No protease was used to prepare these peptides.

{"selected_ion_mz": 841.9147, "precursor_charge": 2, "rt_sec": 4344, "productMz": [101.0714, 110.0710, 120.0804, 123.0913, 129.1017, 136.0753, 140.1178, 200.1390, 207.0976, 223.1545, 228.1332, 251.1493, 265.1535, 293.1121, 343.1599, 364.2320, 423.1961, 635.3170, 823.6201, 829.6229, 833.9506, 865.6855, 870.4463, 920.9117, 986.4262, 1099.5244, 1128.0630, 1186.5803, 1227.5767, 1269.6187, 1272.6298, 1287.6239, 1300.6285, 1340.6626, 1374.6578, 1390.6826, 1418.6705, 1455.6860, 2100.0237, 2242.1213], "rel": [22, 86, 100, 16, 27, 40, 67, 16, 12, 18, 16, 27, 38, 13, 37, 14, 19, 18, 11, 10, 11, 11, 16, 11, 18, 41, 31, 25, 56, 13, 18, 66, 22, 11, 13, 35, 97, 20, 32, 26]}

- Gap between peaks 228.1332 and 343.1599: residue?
  Difference 115.0267, in line with aspartate (D) (residue mass 115.0269).

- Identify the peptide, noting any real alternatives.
  INDIQLSRDMTMFV (high)

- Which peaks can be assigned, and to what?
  [(101.0714, "immonium Q"), (120.0804, "immonium F"), (200.1390, "a2"), (228.1332, "b2"), (265.1535, "y2"), (343.1599, "b3"), (635.3170, "b11-H2O^2+"), (986.4262, "y8"), (1099.5244, "y9"), (1186.5803, "b10"), (1227.5767, "y10"), (1269.6187, "b11-H2O"), (1287.6239, "b11"), (1340.6626, "y11"), (1390.6826, "a12"), (1418.6705, "b12"), (1455.6860, "y12")]

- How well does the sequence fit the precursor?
  theoretical_mz=841.9157; error=-1.1 ppm.

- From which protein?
  Eukaryotic translation initiation factor 3 subunit I (EIF3I, Q5E966), residues 191 to 204.

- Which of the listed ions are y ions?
  y2, y8, y9, y10, y11 and y12.